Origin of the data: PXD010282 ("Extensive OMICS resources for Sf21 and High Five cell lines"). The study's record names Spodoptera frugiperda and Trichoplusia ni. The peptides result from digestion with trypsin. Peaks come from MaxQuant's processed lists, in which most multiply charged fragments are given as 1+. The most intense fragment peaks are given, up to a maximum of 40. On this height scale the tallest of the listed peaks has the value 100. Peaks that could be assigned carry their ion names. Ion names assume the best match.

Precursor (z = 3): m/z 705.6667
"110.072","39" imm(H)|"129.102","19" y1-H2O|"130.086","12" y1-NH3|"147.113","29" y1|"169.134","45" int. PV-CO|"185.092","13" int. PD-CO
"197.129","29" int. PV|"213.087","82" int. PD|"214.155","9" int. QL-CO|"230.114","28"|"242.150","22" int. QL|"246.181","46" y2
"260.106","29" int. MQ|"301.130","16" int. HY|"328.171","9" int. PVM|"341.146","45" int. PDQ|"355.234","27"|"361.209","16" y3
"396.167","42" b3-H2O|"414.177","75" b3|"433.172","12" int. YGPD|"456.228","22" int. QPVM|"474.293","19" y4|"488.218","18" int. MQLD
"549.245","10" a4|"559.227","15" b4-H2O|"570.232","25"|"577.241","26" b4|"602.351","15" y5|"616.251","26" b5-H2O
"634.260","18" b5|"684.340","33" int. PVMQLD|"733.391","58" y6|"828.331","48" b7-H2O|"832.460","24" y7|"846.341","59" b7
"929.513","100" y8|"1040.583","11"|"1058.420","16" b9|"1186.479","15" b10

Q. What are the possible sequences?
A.
1) EFHYGPDPDQPVMQLDVK, 0.99

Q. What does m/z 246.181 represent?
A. Assignment for m/z 246.181: y2, i.e. the last 2 residues (VK), charge 1+.

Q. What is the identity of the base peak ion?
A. m/z 929.513 is identified as y8, representing the last 8 residues (PVMQLDVK), charge 1+.

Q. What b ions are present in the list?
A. b3, b4, b5, b7, b9 and b10.